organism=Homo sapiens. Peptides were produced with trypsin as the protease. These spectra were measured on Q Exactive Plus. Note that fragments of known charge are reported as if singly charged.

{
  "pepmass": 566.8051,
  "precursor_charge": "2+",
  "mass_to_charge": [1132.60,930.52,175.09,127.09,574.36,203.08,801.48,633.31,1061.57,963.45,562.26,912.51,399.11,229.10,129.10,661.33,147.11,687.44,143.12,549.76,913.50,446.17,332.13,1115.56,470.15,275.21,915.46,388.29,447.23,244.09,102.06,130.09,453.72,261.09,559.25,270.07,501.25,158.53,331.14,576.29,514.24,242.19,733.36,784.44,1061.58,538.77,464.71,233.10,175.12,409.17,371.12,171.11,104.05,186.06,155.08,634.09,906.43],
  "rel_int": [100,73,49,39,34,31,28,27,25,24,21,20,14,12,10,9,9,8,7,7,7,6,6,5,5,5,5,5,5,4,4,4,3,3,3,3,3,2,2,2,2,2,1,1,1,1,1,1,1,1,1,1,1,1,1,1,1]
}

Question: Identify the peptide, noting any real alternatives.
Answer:
#1 AMENIGELKK | 99%

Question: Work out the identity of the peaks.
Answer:
m/z 102.06: immonium E
m/z 104.05: immonium M
m/z 129.10: y1-H2O
m/z 130.09: y1-NH3
m/z 143.12: int. IG-CO
m/z 147.11: y1
m/z 171.11: int. IG
m/z 175.09: a2
m/z 203.08: b2
m/z 233.10: int. ME-CO
m/z 242.19: int. LK
m/z 244.09: int. EN
m/z 261.09: int. ME
m/z 275.21: y2
m/z 332.13: b3
m/z 388.29: y3
m/z 446.17: b4
m/z 559.25: b5
m/z 574.36: y5
m/z 687.44: y6
m/z 801.48: y7
m/z 912.51: y8-H2O
m/z 913.50: y8-NH3
m/z 930.52: y8
m/z 1061.57: y9
m/z 1132.60: precursor

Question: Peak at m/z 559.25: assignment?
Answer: The ion b5 accounts for m/z 559.25: the first 5 residues (AMENI), charge 1+.

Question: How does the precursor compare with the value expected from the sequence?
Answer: Calculated m/z 566.8052 implies an error of -0.1 ppm.

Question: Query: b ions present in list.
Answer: b2, b3, b4 and b5.